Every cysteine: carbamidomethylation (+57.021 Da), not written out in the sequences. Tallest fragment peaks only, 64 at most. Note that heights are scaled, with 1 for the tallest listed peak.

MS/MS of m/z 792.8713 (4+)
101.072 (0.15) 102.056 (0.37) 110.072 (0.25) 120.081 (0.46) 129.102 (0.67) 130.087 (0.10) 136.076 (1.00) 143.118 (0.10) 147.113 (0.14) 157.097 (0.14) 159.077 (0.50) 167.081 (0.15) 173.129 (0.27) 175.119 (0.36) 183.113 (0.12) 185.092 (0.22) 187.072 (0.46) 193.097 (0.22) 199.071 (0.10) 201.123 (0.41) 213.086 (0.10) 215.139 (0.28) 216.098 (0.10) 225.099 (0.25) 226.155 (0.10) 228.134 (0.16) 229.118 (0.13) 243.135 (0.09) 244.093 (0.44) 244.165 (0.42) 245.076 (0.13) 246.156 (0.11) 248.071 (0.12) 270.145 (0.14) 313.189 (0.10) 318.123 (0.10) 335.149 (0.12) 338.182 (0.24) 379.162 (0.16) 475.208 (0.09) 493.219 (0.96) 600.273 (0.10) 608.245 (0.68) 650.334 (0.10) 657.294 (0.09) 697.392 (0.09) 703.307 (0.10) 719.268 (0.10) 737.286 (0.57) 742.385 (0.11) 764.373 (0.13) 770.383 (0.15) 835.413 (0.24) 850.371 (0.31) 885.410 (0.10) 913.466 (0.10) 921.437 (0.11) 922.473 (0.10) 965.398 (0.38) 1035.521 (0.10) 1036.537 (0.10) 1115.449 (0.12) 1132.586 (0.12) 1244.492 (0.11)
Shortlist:
1) DAGYGGLSLSIEGPSKVDINTEDLEDGTCR | 90%
Modified residues: only the fixed ones | Formula: C131H210N36O53S | Error: -0.1 ppm | Bond coverage: 10 of 29 | From protein: Filamin-A (FLNA, P21333) | Residues: 2074-2103 | Order not shown by the fragments: D1-A2, Y4-S10, I11-E22, G27-T28
Identified fragments:
101.072 (0.15)(?) 102.056 (0.37)(imm(E)) 110.072 (0.25)(?) 120.081 (0.46)(?) 129.102 (0.67)(?) 130.087 (0.10)(?) 136.076 (1.00)(imm(Y)) 143.118 (0.10)(?) 147.113 (0.14)(?) 157.097 (0.14)(int PS-CO) 159.077 (0.50)(a2) 167.081 (0.15)(int PS-H2O) 173.129 (0.27)(int LS-CO) 175.119 (0.36)(y1) 183.113 (0.12)(int LS-H2O) 185.092 (0.22)(int PS) 187.072 (0.46)(b2) 193.097 (0.22)(?) 199.071 (0.10)(?) 201.123 (0.41)(int LS) 213.086 (0.10)(?) 215.139 (0.28)(int IE-CO) 216.098 (0.10)(a3) 225.099 (0.25)(?) 226.155 (0.10)(?) 228.134 (0.16)(int IN) 229.118 (0.13)(int DI) 243.135 (0.09)(int IE) 244.093 (0.44)(b3) 244.165 (0.42)(?) 245.076 (0.13)(int ED) 246.156 (0.11)(?) 248.071 (0.12)(?) 270.145 (0.14)(?) 313.189 (0.10)(int PSK) 318.123 (0.10)(y2-NH3) 335.149 (0.12)(y2) 338.182 (0.24)(?) 379.162 (0.16)(?) 475.208 (0.09)(y4-H2O) 493.219 (0.96)(y4) 600.273 (0.10)(?) 608.245 (0.68)(y5) 650.334 (0.10)(?) 657.294 (0.09)(?) 697.392 (0.09)(?) 703.307 (0.10)(b8-H2O) 719.268 (0.10)(?) 737.286 (0.57)(y6) 742.385 (0.11)(?) 764.373 (0.13)(?) 770.383 (0.15)(?) 835.413 (0.24)(?) 850.371 (0.31)(y7) 885.410 (0.10)(?) 913.466 (0.10)(?) 921.437 (0.11)(b10) 922.473 (0.10)(?) 965.398 (0.38)(y8) 1035.521 (0.10)(?) 1036.537 (0.10)(?) 1115.449 (0.12)(?) 1132.586 (0.12)(?) 1244.492 (0.11)(?)

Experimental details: Biological source: Homo sapiens. Cleavage enzyme: trypsin. Fragmentation was done with HCD.